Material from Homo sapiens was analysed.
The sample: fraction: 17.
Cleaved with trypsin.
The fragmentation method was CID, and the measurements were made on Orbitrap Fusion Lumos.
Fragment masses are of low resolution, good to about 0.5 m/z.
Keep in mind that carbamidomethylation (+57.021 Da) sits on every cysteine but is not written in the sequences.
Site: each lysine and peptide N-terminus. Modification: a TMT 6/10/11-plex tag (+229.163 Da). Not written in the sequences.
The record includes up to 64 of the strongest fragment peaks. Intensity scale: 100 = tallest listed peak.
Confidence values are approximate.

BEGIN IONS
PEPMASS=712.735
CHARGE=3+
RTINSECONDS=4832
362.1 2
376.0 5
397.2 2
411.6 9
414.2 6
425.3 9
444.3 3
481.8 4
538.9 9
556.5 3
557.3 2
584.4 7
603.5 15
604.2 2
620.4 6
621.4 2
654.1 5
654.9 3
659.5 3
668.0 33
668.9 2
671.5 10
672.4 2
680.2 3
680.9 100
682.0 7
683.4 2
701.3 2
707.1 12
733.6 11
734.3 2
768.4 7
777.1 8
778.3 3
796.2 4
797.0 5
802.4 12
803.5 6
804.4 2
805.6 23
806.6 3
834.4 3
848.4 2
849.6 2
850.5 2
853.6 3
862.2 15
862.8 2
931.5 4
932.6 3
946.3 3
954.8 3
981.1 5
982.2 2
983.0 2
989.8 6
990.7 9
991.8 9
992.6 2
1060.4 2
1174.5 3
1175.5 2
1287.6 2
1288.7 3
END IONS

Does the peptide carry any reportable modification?
Negative.

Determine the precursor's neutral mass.
Mass (neutral) 2135.183 Da, computed as (m/z − 1.00728) × 3.

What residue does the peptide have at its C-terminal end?
R (arginine).

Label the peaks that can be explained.
414.2 is y4+, 584.4 is y6+ +GL, 671.5 is y7+ +S, 802.4 is y8+ +M, 931.5 is y9+ +E, 1060.4 is y10+ +E, 1174.5 is y11+ +N, 1287.6 is y12+ +L, 425.3 is b3++ +KYV, 538.9 is b5++ +LN, 603.5 is b6++ +E, 668.0 is b7++ +E, 777.1 is b9++ +MS, 805.6 is b10++ +G, 862.2 is b11++ +L, 946.3 is b13++ +PA, 733.6 is b8++ or b2-NH3+, 707.1 is precursor-H2O+++, 672.4 is y7+ isotope, 803.5 is y8+ isotope, 932.6 is y9+ isotope, 1175.5 is y11+ isotope

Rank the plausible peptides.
{"KYVLNEEMSGLPAAR": 0.99}

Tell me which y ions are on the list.
y4, y6, y7, y8, y9, y10, y11 and y12.